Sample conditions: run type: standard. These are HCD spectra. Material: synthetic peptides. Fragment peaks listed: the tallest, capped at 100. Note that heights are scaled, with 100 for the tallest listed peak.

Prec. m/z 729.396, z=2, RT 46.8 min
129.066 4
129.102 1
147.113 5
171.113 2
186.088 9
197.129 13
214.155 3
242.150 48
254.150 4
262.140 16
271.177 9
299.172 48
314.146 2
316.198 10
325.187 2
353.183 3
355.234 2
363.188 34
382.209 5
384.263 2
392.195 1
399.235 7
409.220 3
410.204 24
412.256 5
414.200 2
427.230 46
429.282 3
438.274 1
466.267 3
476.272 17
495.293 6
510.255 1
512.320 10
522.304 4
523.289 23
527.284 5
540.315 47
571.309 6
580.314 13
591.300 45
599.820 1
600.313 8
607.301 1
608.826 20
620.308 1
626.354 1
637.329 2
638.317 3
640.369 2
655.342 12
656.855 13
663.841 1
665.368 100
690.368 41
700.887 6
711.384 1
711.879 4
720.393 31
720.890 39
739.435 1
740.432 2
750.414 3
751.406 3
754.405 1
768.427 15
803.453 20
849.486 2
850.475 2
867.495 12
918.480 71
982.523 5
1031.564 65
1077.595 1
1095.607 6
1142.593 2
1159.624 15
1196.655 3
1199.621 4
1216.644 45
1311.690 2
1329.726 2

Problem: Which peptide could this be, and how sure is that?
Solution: GALGQLDIVDLTDK
Conf.: 0.99
Next best: none

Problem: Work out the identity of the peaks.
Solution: b2 (129.066) | y1-H2O (129.102) | y1 (147.113) | int. LG (171.113) | int. GQ (186.088) | a3 (214.155) | b3 (242.150) | y2 (262.140) | a4 (271.177) | b4 (299.172) | y3 (363.188) | a5 (399.235) | b5-H2O (409.220) | b5-NH3 (410.204) | int. LGQL (412.256) | int. GQLD (414.200) | b5 (427.230) | y4 (476.272) | a6 (512.320) | b6-H2O (522.304) | b6-NH3 (523.289) | b6 (540.315) | y10-H2O²⁺ (571.309) | y10²⁺ (580.314) | y5 (591.300) | y11-H2O²⁺ (599.820) | y11-NH3²⁺ (600.313) | y11²⁺ (608.826) | b7-H2O (637.329) | b7-NH3 (638.317) | b7 (655.342) | y12-NH3²⁺ (656.855) | y12²⁺ (665.368) | y6 (690.368) | y13²⁺ (700.887) | precursor-H2O²⁺ (720.393) | precursor-NH3²⁺ (720.890) | a8 (740.432) | b8-H2O (750.414) | b8-NH3 (751.406) | b8 (768.427) | y7 (803.453) | b9-H2O (849.486) | b9-NH3 (850.475) | b9 (867.495) | y8 (918.480) | b10 (982.523) | y9 (1031.564) | b11-H2O (1077.595) | b11 (1095.607) | y10-NH3 (1142.593) | y10 (1159.624) | b12 (1196.655) | y11-NH3 (1199.621) | y11 (1216.644) | b13 (1311.690) | y12 (1329.726)

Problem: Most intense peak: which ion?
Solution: The peak at m/z 665.368 comes from y12²⁺, that is, the last 12 residues (LGQLDIVDLTDK), charge 2+.

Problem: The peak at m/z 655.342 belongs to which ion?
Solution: mz=655.342; ion=b7; description=the first 7 residues (GALGQLD), charge 1+

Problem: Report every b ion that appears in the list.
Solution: b2, b3, b4, b5, b6, b7, b8, b9, b10, b11, b12 and b13.